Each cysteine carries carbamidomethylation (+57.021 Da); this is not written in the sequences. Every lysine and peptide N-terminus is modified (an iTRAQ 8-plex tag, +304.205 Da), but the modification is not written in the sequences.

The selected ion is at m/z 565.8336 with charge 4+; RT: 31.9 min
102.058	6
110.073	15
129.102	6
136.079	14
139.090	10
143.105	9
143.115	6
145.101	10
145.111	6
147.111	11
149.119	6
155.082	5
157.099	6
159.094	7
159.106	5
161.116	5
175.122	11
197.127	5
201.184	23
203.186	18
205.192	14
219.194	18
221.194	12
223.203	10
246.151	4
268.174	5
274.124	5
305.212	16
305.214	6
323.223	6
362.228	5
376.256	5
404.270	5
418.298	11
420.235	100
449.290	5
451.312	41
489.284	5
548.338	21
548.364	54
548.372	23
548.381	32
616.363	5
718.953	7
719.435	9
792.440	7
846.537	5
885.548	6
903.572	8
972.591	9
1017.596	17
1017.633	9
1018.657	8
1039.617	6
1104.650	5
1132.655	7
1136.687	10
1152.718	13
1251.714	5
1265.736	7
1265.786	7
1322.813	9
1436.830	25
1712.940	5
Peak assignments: 451.312 (y1), 548.372 (y2), 420.235 (b1), 616.363 (b3), 885.548 (b5), 1039.617 (b7), 1152.718 (b8), 1265.786 (b9), 1322.813 (b10), 1436.830 (b11), 1712.940 (b13), 305.212 (whole tag)
Match: DPVLRPGILGNFEPK
Est. probability: 99%
Modifications: only the fixed ones | Chemical formula: C90[13C]14H170N26[15N]2O27 | Mass error: -6.5 ppm | From protein: Polypeptide N-acetylgalactosaminyltransferase (GALNT7, A0ABI7WQH3) | Protein's organism: Felis catus | Order taken from the database: P2-V3, L4-R5, P6-G7, F12-E13

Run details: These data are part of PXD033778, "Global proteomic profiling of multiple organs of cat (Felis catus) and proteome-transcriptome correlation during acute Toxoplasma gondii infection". Sample: Felis catus. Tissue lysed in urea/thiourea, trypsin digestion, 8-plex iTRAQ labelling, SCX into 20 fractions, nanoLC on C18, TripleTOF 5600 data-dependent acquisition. Conditions of this sample: time: 7 days post-infection. The digesting enzyme was trypsin. Instrument | TripleTOF 5600.